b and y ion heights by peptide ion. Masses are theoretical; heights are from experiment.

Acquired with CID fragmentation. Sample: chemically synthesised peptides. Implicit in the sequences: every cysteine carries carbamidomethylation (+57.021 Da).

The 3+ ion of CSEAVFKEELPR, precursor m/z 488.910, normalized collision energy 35
175.119 9 y1
248.070 13 b2
272.172 15 y2
322.174 3 y5^2
377.113 9 b3
385.256 20 y3
386.222 27 y6^2
448.150 9 b4
459.756 49 y7^2
509.290 38 y8^2
514.298 19 y4
540.737 4 b9^2
544.809 42 y9^2
547.218 9 b5
597.279 3 b10^2
609.330 100 y10^2
643.341 33 y5
652.846 50 y11^2
694.286 52 b6
771.436 3 y6
822.381 17 b7
918.504 2 y7
951.424 1 b8
1080.467 1 b9

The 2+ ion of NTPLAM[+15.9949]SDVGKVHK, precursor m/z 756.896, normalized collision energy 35
216.098 1 b2
284.172 3 y2
313.151 3 b3
383.240 10 y3
391.730 1 y7^2
426.235 5 b4
435.246 3 y8^2
497.272 5 b5
511.335 4 y4
544.282 6 y10^2
568.357 13 y5
615.313 3 b12^2
644.307 9 b6
649.350 100 y12^2
667.425 20 y6
683.843 15 b13^2
699.874 27 y13^2
731.339 6 b7
782.452 4 y7
846.366 6 b8
869.484 12 y8
945.435 4 b9
1002.456 2 b10
1016.519 8 y9
1087.556 16 y10
1130.551 2 b11
1200.641 4 y11
1229.620 7 b12
1297.693 9 y12
1366.678 5 b13

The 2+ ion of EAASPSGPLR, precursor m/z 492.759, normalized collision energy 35
175.119 12 y1
201.087 2 b2
272.124 5 b3
288.203 2 y2
313.685 38 y6^2
357.201 12 y7^2
359.156 11 b4
385.256 12 y3
428.238 4 y9^2
442.277 17 y4
456.209 2 b5
529.309 5 y5
543.241 2 b6
600.262 1 b7
626.362 100 y6
697.315 1 b8
713.394 10 y7
784.431 6 y8
810.399 6 b9
855.468 1 y9

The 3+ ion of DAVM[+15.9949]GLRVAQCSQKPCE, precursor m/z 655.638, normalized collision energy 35
187.071 1 b2
267.123 1 y4^2
286.140 6 b3
308.091 4 y2
331.152 1 y5^2
374.668 2 y6^2
380.195 5 b7^2
405.144 27 y3
429.729 7 b8^2
433.175 10 b4
454.684 11 y7^2
465.247 16 b9^2
490.197 4 b5
518.713 9 y8^2
529.277 22 b10^2
533.239 28 y4
554.232 6 y9^2
603.281 14 b6
603.766 14 y10^2
609.292 28 b11^2
661.297 3 y5
681.816 22 y11^2
716.837 40 b13^2
738.358 5 y12^2
748.329 16 y6
759.382 9 b7
766.869 41 y13^2
780.885 26 b14^2
829.411 6 b15^2
840.387 63 y14^2
858.450 9 b8
889.921 8 y15^2
908.360 23 y7
909.426 100 b16^2
925.440 1 y16^2
929.487 11 b9
1036.419 10 y8
1057.546 12 b10
1107.456 2 y9
1206.524 1 y10
1217.577 1 b11
1304.609 1 b12
1432.667 1 b13

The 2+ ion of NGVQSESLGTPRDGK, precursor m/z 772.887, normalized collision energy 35
271.140 14 b3
319.161 2 y3
399.199 5 b4
422.238 1 y8^2
465.754 2 y9^2
475.262 2 y4
486.231 10 b5
530.275 3 y10^2
572.315 100 y5
615.273 16 b6
637.820 16 y12^2
671.323 3 b13^2
673.363 30 y6
687.355 31 y13^2
699.834 5 b14^2
702.305 6 b7
715.865 23 y14^2
730.384 86 y7
815.389 5 b8
843.468 23 y8
872.411 4 b9
930.500 47 y9
973.458 12 b10
1059.543 18 y10
1070.511 2 b11
1146.575 43 y11
1226.612 5 b12
1274.634 28 y12
1341.639 40 b13
1398.661 3 b14

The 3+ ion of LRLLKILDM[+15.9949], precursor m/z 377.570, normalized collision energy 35
166.053 12 y1
192.142 1 b3^2
248.684 3 b4^2
270.192 1 b2
281.080 25 y2
312.731 5 b5^2
318.175 1 y5^2
369.273 11 b6^2
383.277 2 b3
394.164 2 y3
425.815 41 b7^2
431.259 1 y7^2
483.329 100 b8^2
496.361 10 b4
507.248 2 y4
509.310 1 y8^2
624.456 2 b5
635.343 3 y5
737.540 1 b6
861.511 1 y7

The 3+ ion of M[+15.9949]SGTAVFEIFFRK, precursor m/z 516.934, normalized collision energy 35
147.113 1 y1
152.111 1 y2^2
235.075 12 b2
292.096 2 b3
299.179 5 y4^2
303.214 2 y2
355.721 18 y5^2
393.144 2 b4
420.242 7 y6^2
450.282 11 y3
464.181 8 b5
493.777 44 y7^2
543.311 29 y8^2
563.249 3 b6
578.829 55 y9^2
597.351 23 y4
629.353 41 y10^2
657.864 100 y11^2
701.380 93 y12^2
701.845 93 b12^2
710.318 11 b7
710.435 11 y5
839.360 8 b8
839.477 8 y6
952.444 1 b9
986.546 2 y7
1085.614 1 y8
1099.513 1 b10

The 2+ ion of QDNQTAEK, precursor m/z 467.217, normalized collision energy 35
147.113 6 y1
276.155 3 y2
345.674 2 y6^2
347.193 5 y3
358.136 5 b3
403.188 100 y7^2
448.240 16 y4
576.299 15 y5
587.242 6 b5
690.342 13 y6
787.322 10 b7
805.369 66 y7

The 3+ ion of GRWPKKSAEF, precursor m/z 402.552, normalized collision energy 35
166.086 20 y1
200.608 1 b3^2
214.130 4 b2
249.135 1 b4^2
291.150 1 y5^2
295.129 1 y2
313.182 1 b5^2
355.198 1 y6^2
366.166 1 y3
377.230 4 b6^2
400.209 1 b3
420.746 1 b7^2
453.198 1 y4
456.264 10 b8^2
496.764 1 y8^2
497.262 1 b4
520.785 100 b9^2
581.293 2 y5
625.357 4 b5
709.388 1 y6
753.452 1 b6
806.441 1 y7
840.484 1 b7
911.521 1 b8

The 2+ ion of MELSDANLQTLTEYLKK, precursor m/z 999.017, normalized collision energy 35
374.174 9 b3
388.292 9 y3
461.206 5 b4
498.292 6 y8^2
551.355 25 y4
562.322 1 y9^2
576.233 13 b5
647.271 5 b6
680.398 22 y5
711.404 19 y12^2
761.313 11 b7
768.917 9 y13^2
781.445 56 y6
812.433 34 y14^2
868.975 100 y15^2
874.398 26 b8
894.529 34 y7
925.964 10 b16^2
933.496 15 y16^2
1002.456 1 b9
1103.504 6 b10
1123.636 76 y9
1216.588 4 b11
1236.720 48 y10
1317.635 3 b12
1350.763 49 y11
1421.800 52 y12
1446.678 6 b13
1536.827 20 y13
1609.741 4 b14
1623.859 13 y14
1722.825 4 b15
1736.943 5 y15
1850.920 2 b16
1865.985 1 y16

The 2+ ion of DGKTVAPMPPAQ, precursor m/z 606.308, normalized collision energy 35
173.056 1 b2
218.114 1 y2
301.151 2 b3
315.166 4 y3
335.182 1 b7^2
402.198 2 b4
412.219 100 y4
449.229 1 b9^2
497.755 2 b10^2
501.267 32 b5
520.284 3 y10^2
533.273 7 b11^2
543.260 4 y5
548.795 9 y11^2
572.304 57 b6
640.312 60 y6
669.357 3 b7
711.349 45 y7
800.397 83 b8
810.418 3 y8
897.450 4 b9
911.466 8 y9
994.503 1 b10
1039.560 1 y10
1065.540 12 b11
1096.582 1 y11